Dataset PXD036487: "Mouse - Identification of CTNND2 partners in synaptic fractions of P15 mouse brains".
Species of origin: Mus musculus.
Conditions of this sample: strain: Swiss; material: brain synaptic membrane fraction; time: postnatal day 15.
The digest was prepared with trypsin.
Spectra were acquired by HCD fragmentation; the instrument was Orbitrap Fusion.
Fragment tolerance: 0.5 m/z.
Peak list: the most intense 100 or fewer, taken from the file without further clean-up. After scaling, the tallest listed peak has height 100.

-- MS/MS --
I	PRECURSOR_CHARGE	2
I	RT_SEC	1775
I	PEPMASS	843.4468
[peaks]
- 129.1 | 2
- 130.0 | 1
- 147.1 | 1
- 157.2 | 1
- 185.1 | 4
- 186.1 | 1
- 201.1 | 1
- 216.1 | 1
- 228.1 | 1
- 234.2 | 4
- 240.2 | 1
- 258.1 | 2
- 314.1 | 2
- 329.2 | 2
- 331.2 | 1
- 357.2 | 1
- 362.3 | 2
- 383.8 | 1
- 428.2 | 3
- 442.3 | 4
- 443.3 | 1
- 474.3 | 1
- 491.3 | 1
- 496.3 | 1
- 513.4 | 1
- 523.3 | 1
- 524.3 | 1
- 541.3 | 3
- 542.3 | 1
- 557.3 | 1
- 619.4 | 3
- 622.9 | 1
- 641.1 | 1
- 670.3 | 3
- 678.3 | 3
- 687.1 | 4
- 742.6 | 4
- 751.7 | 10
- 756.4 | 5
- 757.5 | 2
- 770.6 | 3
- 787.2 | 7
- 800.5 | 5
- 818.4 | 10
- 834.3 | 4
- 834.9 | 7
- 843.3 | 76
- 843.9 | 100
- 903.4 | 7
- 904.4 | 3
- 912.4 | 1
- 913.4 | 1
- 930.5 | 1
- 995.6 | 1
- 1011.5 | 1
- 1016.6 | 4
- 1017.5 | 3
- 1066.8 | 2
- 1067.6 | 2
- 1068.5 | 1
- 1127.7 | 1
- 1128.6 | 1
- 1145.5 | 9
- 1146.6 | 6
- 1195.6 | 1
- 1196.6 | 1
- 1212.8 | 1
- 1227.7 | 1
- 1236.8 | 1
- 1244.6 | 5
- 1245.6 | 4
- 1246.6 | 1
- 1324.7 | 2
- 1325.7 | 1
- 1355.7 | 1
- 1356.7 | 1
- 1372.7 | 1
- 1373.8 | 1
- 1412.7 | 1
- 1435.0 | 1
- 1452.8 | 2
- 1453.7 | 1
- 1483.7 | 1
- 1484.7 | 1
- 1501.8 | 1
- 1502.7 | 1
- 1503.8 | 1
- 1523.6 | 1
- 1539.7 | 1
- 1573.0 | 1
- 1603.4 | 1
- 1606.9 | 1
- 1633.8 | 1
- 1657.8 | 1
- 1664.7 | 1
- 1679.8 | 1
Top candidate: IAEQVEIFHQEKSK (confidence 99%)
Modifications: none | Calculated mass: 1684.8784 Da | Error: +0.4 ppm | Bond coverage: 13 of 13 | Neutral mass: 1684.879 Da | Order not fixed by the main ion series: none
Fragment matches: y1-H2O 129.1 | y1 147.1 | a2 157.2 | b2 185.1 | y2-H2O 216.1 | y2 234.2 | b3 314.1 | y3 362.3 | b4 442.3 | b4 M+1 443.3 | y4-NH3 474.3 | y4 491.3 | a5 513.4 | b5-H2O 523.3 | b5-NH3 524.3 | b5 541.3 | b5 M+1 542.3 | y5 619.4 | y10²⁺ 622.9 | b6 670.3 | y11²⁺ 687.1 | y12²⁺ 751.7 | y6 756.4 | y6 M+1 757.5 | b13²⁺ 770.6 | y13²⁺ 787.2 | precursor-H2O²⁺ 834.3 | y7 903.4 | y7 M+1 904.4 | b8-H2O 912.4 | b8 930.5 | y8 1016.6 | y8 M+1 1017.5 | y9-H2O 1127.7 | y9 1145.5 | y9 M+1 1146.6 | b10 1195.6 | b10 M+1 1196.6 | y10-NH3 1227.7 | y10 1244.6 | y10 M+1 1245.6 | b11 1324.7 | b11 M+1 1325.7 | y11-NH3 1355.7 | y11-NH3 M+1 1356.7 | y11 1372.7 | y11 M+1 1373.8 | b12 1452.8 | b12 M+1 1453.7 | y12-H2O 1483.7 | y12 1501.8 | y12 M+1 1502.7 | b13 1539.7